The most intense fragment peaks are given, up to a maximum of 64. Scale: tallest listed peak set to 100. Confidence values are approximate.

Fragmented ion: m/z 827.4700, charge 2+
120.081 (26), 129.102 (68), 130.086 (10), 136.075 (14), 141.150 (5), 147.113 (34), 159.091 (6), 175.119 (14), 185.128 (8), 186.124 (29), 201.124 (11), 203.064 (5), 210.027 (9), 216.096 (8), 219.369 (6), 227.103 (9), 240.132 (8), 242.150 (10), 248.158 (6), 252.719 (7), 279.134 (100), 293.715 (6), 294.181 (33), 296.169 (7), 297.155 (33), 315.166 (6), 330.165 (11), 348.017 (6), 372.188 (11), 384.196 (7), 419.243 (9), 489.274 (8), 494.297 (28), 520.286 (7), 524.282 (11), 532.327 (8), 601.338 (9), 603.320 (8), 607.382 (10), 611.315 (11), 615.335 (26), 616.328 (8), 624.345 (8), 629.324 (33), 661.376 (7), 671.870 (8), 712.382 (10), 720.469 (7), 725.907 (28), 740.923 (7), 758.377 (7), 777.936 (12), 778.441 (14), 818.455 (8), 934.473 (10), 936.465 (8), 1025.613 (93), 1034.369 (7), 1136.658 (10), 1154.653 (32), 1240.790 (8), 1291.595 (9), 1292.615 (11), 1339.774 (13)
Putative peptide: VSQGKEPAHLLSLFK
Match probability: 99%
Monoisotopic mass: 1652.9250 Da | Explained intensity: 64% | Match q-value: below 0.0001 | Neutral mass: 1652.925 Da
Annotation:
immonium F 120.081
y1-H2O 129.102
y1-NH3 130.086
y1 147.113
internal-GK 186.124
internal-LS 201.124
internal-SQ 216.096
internal-EP 227.103
y2 294.181
b3-H2O 297.155
b3 315.166
b4 372.188
internal-PAHL 419.243
y4 494.297
b10²⁺ 524.282
internal-PAHLL 532.327
y5 607.382
b6-H2O 611.315
b12-H2O²⁺ 615.335
b12²⁺ 624.345
b6 629.324
b13-H2O²⁺ 671.870
y6 720.469
y13-NH3²⁺ 725.907
y14²⁺ 777.936
y14²⁺ iso1 778.441
b9 934.473
y9 1025.613
y10 1154.653
y12 1339.774

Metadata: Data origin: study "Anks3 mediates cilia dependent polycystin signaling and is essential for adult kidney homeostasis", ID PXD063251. Taxon: Mus musculus. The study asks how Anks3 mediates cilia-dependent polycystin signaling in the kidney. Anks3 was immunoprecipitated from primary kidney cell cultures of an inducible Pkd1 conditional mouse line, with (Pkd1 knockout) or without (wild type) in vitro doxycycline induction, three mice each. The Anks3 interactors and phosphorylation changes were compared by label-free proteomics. Sample details: strain: Pkd1 flox/flox; Pax8rtTA; TetOCre; material: primary kidney cell culture; extract: anti-Anks3 immunoprecipitate, 75 kDa gel band. Proteolysis: trypsin. Instrument used: Q Exactive Plus.